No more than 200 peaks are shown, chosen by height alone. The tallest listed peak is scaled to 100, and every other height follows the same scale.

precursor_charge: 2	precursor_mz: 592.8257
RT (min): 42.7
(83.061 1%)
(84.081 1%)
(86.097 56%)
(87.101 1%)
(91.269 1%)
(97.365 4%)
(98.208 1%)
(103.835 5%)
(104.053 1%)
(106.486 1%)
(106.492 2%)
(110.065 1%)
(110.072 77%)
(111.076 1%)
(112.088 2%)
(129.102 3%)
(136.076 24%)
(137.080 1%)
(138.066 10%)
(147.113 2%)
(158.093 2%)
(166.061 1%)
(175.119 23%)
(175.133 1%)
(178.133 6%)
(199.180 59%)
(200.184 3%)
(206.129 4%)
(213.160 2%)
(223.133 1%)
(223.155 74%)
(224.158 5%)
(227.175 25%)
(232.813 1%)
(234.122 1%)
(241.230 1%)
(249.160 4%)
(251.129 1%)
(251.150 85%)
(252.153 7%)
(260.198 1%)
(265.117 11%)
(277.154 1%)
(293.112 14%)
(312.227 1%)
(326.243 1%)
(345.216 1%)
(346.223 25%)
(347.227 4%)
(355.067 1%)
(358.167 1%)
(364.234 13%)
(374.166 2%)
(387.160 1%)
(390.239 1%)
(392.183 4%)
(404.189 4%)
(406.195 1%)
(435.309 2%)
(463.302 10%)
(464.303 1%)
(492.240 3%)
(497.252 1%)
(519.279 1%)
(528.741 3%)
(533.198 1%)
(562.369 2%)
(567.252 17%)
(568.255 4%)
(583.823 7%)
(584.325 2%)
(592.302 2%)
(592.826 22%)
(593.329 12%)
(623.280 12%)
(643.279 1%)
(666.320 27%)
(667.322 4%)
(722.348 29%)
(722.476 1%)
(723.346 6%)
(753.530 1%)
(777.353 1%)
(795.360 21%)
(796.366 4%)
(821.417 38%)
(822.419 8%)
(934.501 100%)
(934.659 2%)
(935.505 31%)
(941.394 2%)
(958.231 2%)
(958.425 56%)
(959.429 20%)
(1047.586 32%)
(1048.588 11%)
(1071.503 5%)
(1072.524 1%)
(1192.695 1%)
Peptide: HLLVVMTSER - very strong, 99%
PTMs: none
Calculated monoisotopic mass: 1183.6383 Da
Explained intensity: 65%
Protein's organism: Paracoccus denitrificans
Residues the ladder does not order: T7-E9
Peak identities: 175.119 -> y1; 492.240 -> y4; 623.280 -> y5; 722.348 -> y6; 821.417 -> y7; 934.501 -> y8; 1047.586 -> y9; 251.150 -> b2; 364.234 -> b3; 463.302 -> b4; 562.369 -> b5; 158.093 -> y1-NH3; 374.166 -> y3-NH3; 346.223 -> b3-H2O; 223.155 -> a2; 435.309 -> a4; 583.823 -> precursor-H2O^2; 592.826 -> precursor^2; 213.160 -> int(LV); 312.227 -> int(LVV); 326.243 -> int(LLV); 86.097 -> imm(L/I); 104.053 -> imm(M); 110.072 -> imm(H); 112.088 -> imm(R-NH3); 87.101 -> imm(L/I) iso1; 111.076 -> imm(H) iso1; 224.158 -> a2 iso1; 252.153 -> b2 iso1; 347.227 -> b3-H2O iso1; 464.303 -> b4 iso1; 584.325 -> precursor-H2O^2 iso1; 593.329 -> precursor^2 iso1; 723.346 -> y6 iso1; 822.419 -> y7 iso1; 935.505 -> y8 iso1; 1048.588 -> y9 iso1
Probably co-isolated: LIYEVYNDR (2+, m/z 592.80): 227.175 -> b2; 390.239 -> b3; 404.189 -> y3; 519.279 -> b4; 567.252 -> y4; 666.320 -> y5; 795.360 -> y6; 958.425 -> y7; 1071.503 -> y8

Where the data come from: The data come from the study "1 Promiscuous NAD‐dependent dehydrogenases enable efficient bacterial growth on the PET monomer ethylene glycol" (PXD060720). The sample was taken from Paracoccus denitrificans SD1. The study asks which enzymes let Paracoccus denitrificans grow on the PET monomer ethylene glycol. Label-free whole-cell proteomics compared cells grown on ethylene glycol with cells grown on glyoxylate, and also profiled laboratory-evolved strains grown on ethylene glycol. The sample: material: cells. For digestion, trypsin was used. Acquisition details: instrument Orbitrap Exploris 480, fragmentation HCD.